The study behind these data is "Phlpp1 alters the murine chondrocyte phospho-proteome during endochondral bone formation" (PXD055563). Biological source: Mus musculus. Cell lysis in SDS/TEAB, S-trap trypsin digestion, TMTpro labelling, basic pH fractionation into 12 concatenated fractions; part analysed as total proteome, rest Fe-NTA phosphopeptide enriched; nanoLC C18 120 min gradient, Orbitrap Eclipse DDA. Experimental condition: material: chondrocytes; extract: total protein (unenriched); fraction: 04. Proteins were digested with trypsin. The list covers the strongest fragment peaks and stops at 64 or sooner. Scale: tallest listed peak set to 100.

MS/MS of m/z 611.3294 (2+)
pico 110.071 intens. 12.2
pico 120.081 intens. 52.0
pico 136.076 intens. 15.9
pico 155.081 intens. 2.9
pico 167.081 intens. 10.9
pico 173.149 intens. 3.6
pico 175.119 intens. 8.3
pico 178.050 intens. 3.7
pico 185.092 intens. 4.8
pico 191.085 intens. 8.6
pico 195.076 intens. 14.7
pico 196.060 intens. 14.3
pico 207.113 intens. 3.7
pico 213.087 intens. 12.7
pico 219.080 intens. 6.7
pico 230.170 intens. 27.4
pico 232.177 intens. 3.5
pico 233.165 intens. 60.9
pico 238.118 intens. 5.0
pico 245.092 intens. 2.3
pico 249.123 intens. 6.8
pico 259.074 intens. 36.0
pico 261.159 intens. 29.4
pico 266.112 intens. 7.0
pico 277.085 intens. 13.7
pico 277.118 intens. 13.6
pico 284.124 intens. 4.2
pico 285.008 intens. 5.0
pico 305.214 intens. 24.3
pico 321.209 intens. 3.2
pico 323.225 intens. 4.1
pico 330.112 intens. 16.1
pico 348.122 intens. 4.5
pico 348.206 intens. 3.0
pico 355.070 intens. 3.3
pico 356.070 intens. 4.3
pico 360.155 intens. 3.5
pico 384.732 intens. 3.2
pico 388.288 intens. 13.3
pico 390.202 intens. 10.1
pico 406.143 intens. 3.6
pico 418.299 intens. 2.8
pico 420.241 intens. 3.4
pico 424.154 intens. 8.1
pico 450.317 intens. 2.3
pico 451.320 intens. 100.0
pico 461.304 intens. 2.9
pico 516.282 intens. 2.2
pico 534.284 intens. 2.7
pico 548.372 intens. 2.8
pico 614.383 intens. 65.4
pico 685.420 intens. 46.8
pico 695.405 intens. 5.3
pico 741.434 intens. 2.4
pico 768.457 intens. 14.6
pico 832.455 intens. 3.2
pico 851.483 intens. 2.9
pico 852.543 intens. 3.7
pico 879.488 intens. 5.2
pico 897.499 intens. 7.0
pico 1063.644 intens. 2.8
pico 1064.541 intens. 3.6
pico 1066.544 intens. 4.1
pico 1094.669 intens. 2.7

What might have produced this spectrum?
LFEM[+15.9949]AYK[+304.2071], secure

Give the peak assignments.
y1 (451.320) | y2 (614.383) | a2 (233.165) | immonium F (120.081) | y3 (685.420) | internal EM[+15.9949]-H2O (259.074) | b2 (261.159) | cleaved tag (305.214) | internal EM[+15.9949]A-H2O (330.112) | immonium Y (136.076) | y4-CH4SO (768.457) | internal EM[+15.9949] (277.085) | internal FE (277.118) | b3 (390.202) | internal M[+15.9949]A-CO (191.085) | internal FEM[+15.9949] (424.154) | y5-CH4SO (897.499) | internal FE-CO (249.123) | internal M[+15.9949]A (219.080) | internal EM[+15.9949]A (348.122) | internal FEM[+15.9949]-H2O (406.143) | y4 (832.455)